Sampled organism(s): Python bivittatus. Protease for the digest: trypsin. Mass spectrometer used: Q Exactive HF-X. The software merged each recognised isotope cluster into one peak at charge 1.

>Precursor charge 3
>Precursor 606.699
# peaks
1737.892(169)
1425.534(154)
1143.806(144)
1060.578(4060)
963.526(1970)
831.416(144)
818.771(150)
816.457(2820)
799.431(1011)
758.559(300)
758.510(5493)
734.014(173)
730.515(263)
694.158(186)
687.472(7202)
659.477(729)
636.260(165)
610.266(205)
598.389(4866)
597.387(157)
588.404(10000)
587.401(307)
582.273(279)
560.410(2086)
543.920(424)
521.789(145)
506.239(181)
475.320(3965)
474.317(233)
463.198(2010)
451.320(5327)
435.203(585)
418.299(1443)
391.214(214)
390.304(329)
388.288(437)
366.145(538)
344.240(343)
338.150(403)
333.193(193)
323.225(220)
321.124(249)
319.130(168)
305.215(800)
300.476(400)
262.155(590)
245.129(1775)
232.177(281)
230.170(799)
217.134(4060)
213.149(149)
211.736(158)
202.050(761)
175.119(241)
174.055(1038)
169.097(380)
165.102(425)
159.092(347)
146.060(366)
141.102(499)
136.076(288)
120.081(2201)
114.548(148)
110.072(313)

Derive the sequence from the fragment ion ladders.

A precursor at m/z 606.699 with charge 3+ means a neutral mass of 1817.075 Da.

Take water plus a proton (19.018) as the start and read the y series from the C-terminus:
y1 451.320: +432.302 = K(+304.21)
y2 598.389: +147.069 = F
y? 816.457: +218.068 = possibly A + M(+15.99), or M + S (order not shown)
y? 963.526: +147.069 = F
y? 1060.578: +97.052 = P
From the last y ion to the intact peptide (MH+): 757.50 = residues left unassigned

Reading from the N-terminal end, the b series starts at a proton (1.007):
b1 418.299: +417.292 = L/I with the terminal +304.21
b2 475.320: +57.021 = G
b3 588.404: +113.084 = L/I
b4 687.472: +99.068 = V
b5 758.510: +71.038 = A

So far the sequence reads [TMTpro]-LGLVAPF[gap 218.068]FK[TMTpro], with masses in place of the unread parts. L = Leu or Ile.

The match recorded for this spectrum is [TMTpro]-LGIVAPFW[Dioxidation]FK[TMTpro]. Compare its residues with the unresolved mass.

- W[Dioxidation]: calculated 218.069, observed 218.068
Calculated mass 1817.074 Da; observed 1817.075 Da.

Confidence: 90%
Interpreted peaks:
| m/z | ion |
|---|---|
| 120.081 | imm F |
| 141.102 | int. AP-CO |
| 159.092 | imm W |
| 169.097 | int. AP |
| 217.134 | int. PF-CO |
| 245.129 | int. PF |
| 305.215 | cleaved tag |
| 338.150 | int. FW[Dioxidation]-CO |
| 366.145 | int. FW[Dioxidation] |
| 390.304 | a_1 |
| 418.299 | b_1 |
| 451.320 | y_1 |
| 463.198 | int. PFW[Dioxidation] |
| 475.320 | b_2 |
| 560.410 | a_3 |
| 588.404 | b_3 |
| 598.389 | y_2 |
| 610.266 | int. PFW[Dioxidation]F |
| 659.477 | a_4 |
| 687.472 | b_4 |
| 730.515 | a_5 |
| 758.510 | b_5 |
| 799.431 | y_3-NH3 |
| 816.457 | y_3 |
| 963.526 | y_4 |
| 1060.578 | y_5 |